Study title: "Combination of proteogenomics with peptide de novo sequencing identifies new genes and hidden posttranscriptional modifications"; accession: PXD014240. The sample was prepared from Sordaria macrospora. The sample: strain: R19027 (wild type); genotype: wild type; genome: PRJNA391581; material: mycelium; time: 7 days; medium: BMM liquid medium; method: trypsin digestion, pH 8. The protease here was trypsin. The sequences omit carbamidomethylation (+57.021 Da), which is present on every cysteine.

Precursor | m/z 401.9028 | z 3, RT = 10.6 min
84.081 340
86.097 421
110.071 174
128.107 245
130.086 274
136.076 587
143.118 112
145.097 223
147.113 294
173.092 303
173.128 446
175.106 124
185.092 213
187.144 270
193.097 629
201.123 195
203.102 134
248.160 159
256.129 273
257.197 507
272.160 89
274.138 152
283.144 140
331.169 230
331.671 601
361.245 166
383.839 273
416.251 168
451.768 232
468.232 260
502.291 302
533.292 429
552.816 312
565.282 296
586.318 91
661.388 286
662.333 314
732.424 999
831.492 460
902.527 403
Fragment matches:
147.113: y_1 +K
248.160: y_2 +T
361.245: y_3 +L
533.292: y_5 +GD
661.388: y_6 +K
732.424: y_7 +A
831.492: y_8 +V
416.251: y_8(2+)
902.527: y_9 +A
451.768: y_9(2+)
502.291: y_10(2+) +T
552.816: y_11(2+) +T
201.123: b_2 +VT
130.086: y_1-17
173.128: a_2
145.097: int TA-28
173.092: int TA
175.106: int TT-28
185.092: int TT-18
203.102: int TT
256.129: int TTA-18
272.160: int TAV
274.138: int TTA
84.081: immonium K-17
86.097: immonium L/I
Plausible peptides:
- VTTAVAKGDLTK	very high, 99%
PTMs: none
Calculated monoisotopic mass: 1202.6871 Da
Matched intensity: 61%
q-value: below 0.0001
Protein: histidine kinase (SMACR_00616, A0A8S8ZHC5)
Protein's organism: Sordaria macrospora
Residues whose order the peaks leave open: G8-D9